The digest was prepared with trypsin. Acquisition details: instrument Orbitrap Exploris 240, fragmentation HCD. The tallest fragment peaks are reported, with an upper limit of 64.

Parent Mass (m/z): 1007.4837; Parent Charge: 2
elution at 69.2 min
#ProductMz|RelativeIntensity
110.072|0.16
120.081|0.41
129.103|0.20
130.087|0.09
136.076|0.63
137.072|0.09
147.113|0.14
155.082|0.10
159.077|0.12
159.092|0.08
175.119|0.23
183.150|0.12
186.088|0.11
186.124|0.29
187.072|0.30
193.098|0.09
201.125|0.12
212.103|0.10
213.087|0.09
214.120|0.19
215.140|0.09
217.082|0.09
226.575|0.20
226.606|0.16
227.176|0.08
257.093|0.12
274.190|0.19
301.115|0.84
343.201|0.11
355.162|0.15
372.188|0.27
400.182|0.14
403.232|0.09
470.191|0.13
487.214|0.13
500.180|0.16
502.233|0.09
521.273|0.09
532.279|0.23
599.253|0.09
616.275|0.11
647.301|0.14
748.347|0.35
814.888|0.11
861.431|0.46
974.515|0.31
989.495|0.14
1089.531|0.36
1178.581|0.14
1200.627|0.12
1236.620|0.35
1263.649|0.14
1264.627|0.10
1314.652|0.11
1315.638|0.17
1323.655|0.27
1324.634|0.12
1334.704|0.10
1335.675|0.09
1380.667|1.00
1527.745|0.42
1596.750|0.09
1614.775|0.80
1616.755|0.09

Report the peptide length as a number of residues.
It contains 18 residues.

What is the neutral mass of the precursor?
2012.953 Da, found by subtracting 1.00728 from the m/z and multiplying the difference by 2.

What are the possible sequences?
GENVSFGSFDILTDEEVR
Chance of being right: 99%
Next best: none close

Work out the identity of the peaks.
y1 +R	175.119
y2 +V	274.190
y3 +E	403.232
y4 +E	532.279
y5 +D	647.301
y6 +T	748.347
y7 +L	861.431
y8 +I	974.515
y9 +D	1089.531
y10 +F	1236.620
y11 +S	1323.655
y12 +G	1380.667
y13 +F	1527.745
y14 +S	1614.775
b2 +GE	187.072
b3 +N	301.115
b4 +V	400.182
b5 +S	487.214
y14-H2O	1596.750
b5-NH3	470.191
b6-H2O	616.275
a2	159.077
a4	372.188
int(NV-CO)	186.124
int(NV)	214.120
int(LT)	215.140
int(TD)	217.082
int(IL)	227.176
immonium F	120.081